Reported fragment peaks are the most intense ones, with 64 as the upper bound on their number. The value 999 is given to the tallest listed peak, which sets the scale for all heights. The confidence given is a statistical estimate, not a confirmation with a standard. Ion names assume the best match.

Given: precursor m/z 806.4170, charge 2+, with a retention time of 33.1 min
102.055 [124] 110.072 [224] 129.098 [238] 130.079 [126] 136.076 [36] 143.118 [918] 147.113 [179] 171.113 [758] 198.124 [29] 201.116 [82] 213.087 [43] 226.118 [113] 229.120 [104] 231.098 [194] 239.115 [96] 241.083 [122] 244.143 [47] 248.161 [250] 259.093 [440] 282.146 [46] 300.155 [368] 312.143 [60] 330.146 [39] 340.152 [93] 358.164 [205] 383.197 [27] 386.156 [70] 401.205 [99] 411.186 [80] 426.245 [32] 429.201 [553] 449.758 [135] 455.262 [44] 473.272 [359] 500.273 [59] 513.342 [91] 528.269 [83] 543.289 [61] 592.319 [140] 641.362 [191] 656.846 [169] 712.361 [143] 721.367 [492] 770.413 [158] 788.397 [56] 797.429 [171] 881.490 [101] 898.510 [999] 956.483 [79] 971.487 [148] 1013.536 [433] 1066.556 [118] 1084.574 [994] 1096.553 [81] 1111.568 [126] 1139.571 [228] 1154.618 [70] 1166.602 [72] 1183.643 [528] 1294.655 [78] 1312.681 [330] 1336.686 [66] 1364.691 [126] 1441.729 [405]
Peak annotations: 147.11 y1 +K | 248.16 y2 +T | 473.27 y4 +PQ | 641.36 y6 +PA | 898.51 y8 +TR | 449.76 y8++ | 1013.54 y9 +D | 1084.57 y10 +A | 1183.64 y11 +V | 592.32 y11++ | 1312.68 y12 +E | 656.85 y12++ | 1441.73 y13 +E | 721.37 y13++ | 171.11 b2 +AV | 300.16 b3 +E | 429.20 b4 +E | 528.27 b5 +V | 971.49 b9 | 1139.57 b11 +PA | 1364.69 b13 +PQ | 455.26 y4-H2O | 881.49 y8-NH3 | 1066.56 y10-H2O | 712.36 y13-H2O++ | 282.15 b3-H2O | 411.19 b4-H2O | 143.12 a2 | 401.21 a4 | 500.27 a5 | 1111.57 a11 | 1336.69 a13 | 198.12 int PQ-CO | 226.12 int PQ | 229.12 int VE | 231.10 int EE-CO | 241.08 int EE-H2O | 259.09 int EE | 426.25 int TRPA | 102.06 Imm-E
Peptide candidates:
#1 AVEEVADTRPAPQTK (prob. 0.99)
Mods: none
Chemical formula: C68H114N20O25
Theoretical neutral mass: 1610.8264 Da
Intensity explained: 82%
Bond coverage: 10 of 14
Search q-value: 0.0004
Source protein: Outer membrane beta-barrel domain-containing protein (C3H42_04770, A0A1E7NJR0)
Protein's organism: Campylobacter jejuni

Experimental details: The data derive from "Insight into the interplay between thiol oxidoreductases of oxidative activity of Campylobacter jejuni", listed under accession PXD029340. Sample origin: Campylobacter jejuni subsp. jejuni 81116. Recorded for this sample: strain: 81116; genome: CP000814; material: cells; extract: periplasmic proteins (osmotic shock, TCA precipitation); medium: BHI with 5% fetal bovine serum; time: 16-18 h; setting: microaerobic, 37 °C. The peptides come from proteins digested with trypsin. Source instrument: Q Exactive.